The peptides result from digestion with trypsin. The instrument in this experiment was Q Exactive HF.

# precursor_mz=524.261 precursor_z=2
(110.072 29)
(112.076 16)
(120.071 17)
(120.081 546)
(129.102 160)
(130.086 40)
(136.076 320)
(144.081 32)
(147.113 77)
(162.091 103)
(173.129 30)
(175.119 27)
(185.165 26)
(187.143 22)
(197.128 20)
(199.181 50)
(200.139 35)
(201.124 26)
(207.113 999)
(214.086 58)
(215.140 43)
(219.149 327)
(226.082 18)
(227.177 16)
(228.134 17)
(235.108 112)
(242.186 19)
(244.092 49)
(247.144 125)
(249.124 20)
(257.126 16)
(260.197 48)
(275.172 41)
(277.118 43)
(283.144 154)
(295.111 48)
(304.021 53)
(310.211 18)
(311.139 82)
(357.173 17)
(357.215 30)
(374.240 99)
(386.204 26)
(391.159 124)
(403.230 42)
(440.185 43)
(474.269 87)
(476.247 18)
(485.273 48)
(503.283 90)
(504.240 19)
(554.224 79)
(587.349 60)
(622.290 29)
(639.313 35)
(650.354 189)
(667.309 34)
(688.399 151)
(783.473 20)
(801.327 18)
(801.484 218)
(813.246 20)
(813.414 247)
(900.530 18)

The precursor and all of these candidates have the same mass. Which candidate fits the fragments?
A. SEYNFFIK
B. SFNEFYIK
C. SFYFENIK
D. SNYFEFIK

The answer is SFYFENIK, option C.

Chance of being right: 0.99
Annotation: 207.113 [a2+]; 120.081 [imm(F)]; 136.076 [imm(Y)]; 813.414 [y6+]; 650.354 [y5+]; 129.102 [y1-H2O+]; 283.144 [int. FY-CO]; 391.159 [int. FEN]; 235.108 [b2+]; 374.240 [y3+]; 503.283 [y4+]; 311.139 [int. FY]; 554.224 [int. YFEN]; 147.113 [y1+]; 244.092 [int. EN]; 260.197 [y2+]; 485.273 [y4-H2O+]; 440.185 [int. YFE]; 277.118 [int. FE]; 130.086 [y1-NH3+]; 200.139 [int. NI-CO]; 357.215 [y3-NH3+]; 249.124 [int. FE-CO]; 242.186 [y2-H2O+]; 226.082 [int. EN-H2O]; 228.134 [int. NI]